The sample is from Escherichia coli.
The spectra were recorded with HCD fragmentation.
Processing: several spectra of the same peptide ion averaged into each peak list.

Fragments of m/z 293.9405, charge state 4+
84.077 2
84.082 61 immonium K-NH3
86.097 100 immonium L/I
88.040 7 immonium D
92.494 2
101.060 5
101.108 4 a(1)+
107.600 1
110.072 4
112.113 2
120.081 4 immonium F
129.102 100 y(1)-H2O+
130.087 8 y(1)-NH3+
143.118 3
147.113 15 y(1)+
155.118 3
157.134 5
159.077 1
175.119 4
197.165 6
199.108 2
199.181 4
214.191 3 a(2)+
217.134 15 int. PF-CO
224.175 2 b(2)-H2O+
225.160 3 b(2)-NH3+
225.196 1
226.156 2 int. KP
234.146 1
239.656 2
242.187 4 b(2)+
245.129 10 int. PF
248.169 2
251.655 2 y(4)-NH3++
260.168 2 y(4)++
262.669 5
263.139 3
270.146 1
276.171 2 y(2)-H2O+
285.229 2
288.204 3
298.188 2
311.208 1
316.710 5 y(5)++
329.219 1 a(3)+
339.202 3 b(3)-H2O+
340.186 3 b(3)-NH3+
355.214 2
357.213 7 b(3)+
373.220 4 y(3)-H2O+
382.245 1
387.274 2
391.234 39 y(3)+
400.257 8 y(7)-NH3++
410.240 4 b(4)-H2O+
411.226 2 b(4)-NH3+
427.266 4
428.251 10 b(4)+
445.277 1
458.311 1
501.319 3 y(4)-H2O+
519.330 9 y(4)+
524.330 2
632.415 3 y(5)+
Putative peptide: KIDAIIKPFK
Estimated probability: 0.99
Next best: none
Mods: none
Monoisotopic mass: 1171.7329 Da
Share of listed intensity explained: 84%
Protein's organism: Escherichia coli
Order not fixed by the main ion series: K1-I2, P8-F9